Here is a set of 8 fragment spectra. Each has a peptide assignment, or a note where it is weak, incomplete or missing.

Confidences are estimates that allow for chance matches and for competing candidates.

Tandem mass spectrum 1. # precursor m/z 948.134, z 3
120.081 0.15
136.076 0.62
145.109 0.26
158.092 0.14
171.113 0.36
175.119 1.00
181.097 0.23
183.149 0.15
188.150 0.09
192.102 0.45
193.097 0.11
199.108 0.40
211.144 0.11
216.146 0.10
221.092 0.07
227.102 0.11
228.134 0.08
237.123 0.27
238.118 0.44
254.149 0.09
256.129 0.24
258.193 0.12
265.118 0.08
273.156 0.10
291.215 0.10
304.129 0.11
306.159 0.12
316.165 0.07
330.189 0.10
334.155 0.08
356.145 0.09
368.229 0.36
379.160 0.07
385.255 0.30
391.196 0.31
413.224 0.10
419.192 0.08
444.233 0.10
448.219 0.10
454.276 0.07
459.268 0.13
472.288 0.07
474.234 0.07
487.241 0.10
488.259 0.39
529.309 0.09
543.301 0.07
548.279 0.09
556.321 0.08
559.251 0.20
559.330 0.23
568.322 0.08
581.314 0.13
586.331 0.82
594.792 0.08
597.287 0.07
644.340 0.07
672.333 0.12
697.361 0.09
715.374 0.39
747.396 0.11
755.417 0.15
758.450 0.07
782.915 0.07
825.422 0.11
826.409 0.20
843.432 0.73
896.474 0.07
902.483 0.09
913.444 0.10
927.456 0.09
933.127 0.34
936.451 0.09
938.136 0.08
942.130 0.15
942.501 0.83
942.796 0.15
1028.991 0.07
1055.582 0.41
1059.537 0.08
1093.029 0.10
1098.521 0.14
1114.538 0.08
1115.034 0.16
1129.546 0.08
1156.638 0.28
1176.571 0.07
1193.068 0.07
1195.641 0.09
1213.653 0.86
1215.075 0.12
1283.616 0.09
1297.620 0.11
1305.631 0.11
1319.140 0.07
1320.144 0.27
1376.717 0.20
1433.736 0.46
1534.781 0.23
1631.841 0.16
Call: no reliable match

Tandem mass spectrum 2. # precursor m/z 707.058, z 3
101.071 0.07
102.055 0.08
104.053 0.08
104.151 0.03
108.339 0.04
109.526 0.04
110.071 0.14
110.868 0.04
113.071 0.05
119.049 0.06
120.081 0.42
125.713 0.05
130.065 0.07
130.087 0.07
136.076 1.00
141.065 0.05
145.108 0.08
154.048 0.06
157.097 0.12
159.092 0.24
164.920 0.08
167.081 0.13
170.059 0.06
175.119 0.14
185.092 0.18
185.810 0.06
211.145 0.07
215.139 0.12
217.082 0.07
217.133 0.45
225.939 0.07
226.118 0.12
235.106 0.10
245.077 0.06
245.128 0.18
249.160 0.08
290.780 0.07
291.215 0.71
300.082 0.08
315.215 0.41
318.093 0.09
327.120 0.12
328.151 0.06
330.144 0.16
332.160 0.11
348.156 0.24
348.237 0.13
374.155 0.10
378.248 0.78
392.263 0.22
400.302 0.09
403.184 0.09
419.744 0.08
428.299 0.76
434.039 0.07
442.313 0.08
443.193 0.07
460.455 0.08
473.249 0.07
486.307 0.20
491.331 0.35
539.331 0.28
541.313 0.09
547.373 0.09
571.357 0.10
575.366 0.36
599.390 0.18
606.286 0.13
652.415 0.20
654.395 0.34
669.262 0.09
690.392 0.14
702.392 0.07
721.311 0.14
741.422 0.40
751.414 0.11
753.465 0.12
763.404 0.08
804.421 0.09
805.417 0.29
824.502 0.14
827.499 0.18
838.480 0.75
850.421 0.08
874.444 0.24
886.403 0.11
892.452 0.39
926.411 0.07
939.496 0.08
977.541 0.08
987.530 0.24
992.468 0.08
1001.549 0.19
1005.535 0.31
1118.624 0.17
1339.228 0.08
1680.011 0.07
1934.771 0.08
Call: no reliable match

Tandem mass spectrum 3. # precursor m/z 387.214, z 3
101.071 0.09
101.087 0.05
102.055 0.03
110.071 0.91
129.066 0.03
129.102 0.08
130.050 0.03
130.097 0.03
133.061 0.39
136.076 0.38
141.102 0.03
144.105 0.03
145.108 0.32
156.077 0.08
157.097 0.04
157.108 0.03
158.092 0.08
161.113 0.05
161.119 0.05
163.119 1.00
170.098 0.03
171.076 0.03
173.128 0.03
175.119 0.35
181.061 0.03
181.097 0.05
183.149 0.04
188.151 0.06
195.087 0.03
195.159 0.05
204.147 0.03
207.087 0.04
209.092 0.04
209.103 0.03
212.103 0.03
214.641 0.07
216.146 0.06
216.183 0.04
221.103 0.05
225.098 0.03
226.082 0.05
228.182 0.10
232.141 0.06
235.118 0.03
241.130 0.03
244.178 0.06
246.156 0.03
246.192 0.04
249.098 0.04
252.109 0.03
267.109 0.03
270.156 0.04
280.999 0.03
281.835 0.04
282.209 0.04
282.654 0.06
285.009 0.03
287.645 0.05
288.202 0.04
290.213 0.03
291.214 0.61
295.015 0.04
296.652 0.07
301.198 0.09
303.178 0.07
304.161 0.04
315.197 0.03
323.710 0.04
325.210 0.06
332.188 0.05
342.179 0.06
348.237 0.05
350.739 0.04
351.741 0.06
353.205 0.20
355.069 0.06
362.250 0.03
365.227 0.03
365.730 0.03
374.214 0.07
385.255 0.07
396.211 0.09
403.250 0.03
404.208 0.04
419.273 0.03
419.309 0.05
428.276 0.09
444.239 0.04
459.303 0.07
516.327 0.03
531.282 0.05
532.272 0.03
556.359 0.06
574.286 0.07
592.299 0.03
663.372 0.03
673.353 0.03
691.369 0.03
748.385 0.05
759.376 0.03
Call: no peptide assigned

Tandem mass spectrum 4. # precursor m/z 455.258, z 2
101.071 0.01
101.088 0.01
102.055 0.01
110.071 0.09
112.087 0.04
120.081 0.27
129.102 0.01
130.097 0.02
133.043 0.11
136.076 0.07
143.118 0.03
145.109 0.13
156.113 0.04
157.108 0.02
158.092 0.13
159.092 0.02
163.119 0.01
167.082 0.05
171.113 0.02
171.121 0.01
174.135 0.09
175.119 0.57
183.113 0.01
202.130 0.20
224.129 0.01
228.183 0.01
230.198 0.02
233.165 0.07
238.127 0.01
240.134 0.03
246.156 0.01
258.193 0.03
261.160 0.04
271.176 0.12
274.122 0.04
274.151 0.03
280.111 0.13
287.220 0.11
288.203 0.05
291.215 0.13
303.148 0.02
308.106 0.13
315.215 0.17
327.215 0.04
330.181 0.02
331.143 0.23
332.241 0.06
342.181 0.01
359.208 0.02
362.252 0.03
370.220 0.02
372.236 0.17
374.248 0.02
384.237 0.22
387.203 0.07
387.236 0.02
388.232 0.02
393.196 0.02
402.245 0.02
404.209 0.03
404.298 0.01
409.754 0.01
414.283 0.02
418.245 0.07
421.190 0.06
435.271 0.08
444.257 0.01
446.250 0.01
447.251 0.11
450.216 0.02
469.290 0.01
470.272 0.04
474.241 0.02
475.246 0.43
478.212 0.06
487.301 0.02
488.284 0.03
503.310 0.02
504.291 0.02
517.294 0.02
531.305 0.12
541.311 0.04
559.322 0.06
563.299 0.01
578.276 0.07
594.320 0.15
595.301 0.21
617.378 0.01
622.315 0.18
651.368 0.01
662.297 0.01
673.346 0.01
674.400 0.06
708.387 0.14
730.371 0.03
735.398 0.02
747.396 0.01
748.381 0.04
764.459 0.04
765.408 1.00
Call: [iTRAQ4plex]-GLEPGHR
Reliability: 35%
Annotated peaks:
- imm(E), 102.055
- imm(H), 110.071
- imm(R-NH3), 112.087
- cleaved tag, 145.109
- y1-H2O, 157.108
- y1-NH3, 158.092
- a1, 174.135
- y1, 175.119
- b1, 202.130
- a2, 287.220
- b2, 315.215
- b3, 444.257
- p-H2O(2+), 446.250
- b4, 541.311
- y5-NH3, 578.276
- y5, 595.301
- y6, 708.387
- b6, 735.398

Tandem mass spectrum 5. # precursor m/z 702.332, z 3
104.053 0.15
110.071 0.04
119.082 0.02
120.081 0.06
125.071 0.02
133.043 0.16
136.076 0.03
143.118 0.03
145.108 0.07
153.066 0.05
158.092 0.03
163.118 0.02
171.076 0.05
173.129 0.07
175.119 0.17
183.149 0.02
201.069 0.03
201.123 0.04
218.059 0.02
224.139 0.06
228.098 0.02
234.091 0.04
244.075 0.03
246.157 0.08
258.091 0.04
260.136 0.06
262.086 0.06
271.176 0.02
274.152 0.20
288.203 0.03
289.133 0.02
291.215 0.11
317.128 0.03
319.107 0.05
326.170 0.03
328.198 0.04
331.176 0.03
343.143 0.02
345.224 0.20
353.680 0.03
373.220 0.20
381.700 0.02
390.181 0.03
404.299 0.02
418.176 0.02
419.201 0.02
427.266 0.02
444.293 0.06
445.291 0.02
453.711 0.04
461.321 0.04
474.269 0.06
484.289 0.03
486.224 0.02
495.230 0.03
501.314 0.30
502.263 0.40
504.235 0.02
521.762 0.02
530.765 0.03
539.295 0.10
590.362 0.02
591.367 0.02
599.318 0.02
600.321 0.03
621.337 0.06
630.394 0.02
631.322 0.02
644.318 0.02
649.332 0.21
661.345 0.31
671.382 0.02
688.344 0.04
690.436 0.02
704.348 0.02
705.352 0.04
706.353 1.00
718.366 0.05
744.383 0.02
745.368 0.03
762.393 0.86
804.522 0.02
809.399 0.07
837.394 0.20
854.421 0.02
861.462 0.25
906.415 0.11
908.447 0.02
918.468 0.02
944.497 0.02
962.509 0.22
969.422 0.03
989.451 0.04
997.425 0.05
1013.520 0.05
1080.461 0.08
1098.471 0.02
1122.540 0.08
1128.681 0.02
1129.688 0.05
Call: no reliable match

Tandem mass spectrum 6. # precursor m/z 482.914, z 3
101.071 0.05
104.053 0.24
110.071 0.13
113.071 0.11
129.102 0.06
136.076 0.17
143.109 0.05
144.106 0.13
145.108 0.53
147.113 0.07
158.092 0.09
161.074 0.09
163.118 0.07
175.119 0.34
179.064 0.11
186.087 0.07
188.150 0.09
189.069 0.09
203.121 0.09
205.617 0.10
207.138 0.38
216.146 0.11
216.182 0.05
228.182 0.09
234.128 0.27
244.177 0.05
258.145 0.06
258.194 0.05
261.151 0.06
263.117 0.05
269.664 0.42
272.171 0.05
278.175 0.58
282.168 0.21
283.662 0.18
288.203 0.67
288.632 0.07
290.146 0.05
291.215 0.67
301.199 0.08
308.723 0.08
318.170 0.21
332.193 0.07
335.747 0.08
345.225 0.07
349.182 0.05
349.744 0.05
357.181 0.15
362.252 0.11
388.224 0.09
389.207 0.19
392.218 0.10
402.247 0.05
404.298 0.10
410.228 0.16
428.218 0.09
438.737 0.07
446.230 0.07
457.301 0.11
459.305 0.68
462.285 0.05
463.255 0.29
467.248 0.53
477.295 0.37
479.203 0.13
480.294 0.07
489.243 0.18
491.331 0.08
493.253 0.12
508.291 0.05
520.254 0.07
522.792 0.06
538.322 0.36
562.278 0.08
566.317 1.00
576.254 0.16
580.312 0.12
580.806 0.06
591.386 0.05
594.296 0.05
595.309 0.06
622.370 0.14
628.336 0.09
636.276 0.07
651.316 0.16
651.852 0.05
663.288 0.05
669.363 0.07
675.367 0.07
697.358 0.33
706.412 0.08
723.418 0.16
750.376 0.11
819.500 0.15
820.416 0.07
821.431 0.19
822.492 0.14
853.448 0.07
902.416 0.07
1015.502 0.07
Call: unidentified

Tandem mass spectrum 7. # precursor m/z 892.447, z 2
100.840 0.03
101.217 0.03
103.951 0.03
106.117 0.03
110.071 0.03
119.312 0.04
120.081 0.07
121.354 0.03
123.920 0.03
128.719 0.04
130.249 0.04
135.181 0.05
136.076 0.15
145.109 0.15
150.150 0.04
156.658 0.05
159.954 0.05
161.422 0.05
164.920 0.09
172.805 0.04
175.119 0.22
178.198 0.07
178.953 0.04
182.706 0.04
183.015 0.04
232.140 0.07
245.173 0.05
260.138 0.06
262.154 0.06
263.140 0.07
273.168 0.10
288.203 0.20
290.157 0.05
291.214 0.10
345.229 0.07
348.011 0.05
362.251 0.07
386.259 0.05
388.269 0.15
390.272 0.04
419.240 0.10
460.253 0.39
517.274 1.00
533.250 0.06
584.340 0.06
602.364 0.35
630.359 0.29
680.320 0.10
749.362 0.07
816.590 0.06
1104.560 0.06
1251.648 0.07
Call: [iTRAQ4plex]-QMEFLEIGGSEPFR
Reliability: 65%
Annotated peaks:
- imm(F), 120.081
- cleaved tag, 145.109
- y1, 175.119
- a1, 245.173
- b1, 273.168
- y3, 419.240
- b3, 533.250
- b4, 680.320
- y7, 749.362
- y10, 1104.560
- y11, 1251.648

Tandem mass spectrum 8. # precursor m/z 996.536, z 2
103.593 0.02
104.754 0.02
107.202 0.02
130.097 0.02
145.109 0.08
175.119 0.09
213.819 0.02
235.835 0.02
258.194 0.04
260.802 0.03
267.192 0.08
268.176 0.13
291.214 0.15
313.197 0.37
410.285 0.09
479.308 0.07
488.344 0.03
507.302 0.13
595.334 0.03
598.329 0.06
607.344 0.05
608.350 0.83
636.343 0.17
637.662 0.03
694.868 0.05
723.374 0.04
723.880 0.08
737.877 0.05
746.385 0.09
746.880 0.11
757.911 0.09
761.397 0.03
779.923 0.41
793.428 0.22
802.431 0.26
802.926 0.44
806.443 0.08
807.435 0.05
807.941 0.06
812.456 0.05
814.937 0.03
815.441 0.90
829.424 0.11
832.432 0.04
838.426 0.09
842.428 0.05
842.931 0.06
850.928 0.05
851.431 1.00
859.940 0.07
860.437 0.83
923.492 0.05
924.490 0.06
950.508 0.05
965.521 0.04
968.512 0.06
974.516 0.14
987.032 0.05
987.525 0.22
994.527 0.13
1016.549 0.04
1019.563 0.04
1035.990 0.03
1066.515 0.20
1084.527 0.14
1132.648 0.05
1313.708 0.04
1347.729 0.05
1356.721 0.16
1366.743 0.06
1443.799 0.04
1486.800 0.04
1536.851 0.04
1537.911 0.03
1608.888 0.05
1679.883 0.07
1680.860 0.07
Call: unassigned

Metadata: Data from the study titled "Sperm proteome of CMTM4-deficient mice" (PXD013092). Sampled organism(s): Mus musculus. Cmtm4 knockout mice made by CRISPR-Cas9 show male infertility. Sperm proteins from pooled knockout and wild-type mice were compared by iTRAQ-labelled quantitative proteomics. Sample conditions: material: sperm; itraq mix: Cmtm4 knockout and wild type. Proteolytic enzyme: trypsin. Instrument used: Q Exactive.